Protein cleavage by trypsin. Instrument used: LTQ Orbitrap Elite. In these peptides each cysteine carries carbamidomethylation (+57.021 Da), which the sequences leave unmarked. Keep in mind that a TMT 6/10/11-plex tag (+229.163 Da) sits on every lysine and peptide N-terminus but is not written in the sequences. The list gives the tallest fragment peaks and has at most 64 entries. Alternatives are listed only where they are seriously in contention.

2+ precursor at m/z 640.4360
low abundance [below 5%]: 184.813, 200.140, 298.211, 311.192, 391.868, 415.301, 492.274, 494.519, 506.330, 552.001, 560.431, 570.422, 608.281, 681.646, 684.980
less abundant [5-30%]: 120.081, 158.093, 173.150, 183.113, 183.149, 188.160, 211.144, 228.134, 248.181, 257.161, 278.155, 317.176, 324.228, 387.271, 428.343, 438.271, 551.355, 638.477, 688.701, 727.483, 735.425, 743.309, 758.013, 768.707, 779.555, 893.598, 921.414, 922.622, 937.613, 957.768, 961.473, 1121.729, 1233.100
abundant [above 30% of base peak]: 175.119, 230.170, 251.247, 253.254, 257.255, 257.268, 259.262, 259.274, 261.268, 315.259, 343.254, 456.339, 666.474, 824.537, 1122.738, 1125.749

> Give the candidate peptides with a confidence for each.
LLPLINLVR
Probability: 99%
Other possibilities: nothing close

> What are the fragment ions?
230.17 = cleaved tag, 343.25 = b1, 456.34 = b2, 666.47 = b4, 824.54 = y7, 315.26 = a1, 175.12 = y1, 438.27 = int(PLIN), 324.23 = int(LPL), 937.61 = y8, 893.60 = b6, 551.36 = int(PLINL), 428.34 = a2, 779.56 = b5, 727.48 = y6, 387.27 = y3, 638.48 = a4, 257.16 = y2-NH3, 158.09 = y1-NH3

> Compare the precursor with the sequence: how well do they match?
Calc. m/z 640.4368, error -1.2 ppm.

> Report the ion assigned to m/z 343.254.
The peak at m/z 343.254 is assigned to b1, which represents the first residue (L), charge 1+.

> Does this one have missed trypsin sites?
No.

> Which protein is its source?
Tudor domain-containing protein 1/4/6/7 (MGAL_10B084163, A0A8B6FHM3), residues 1147 to 1155.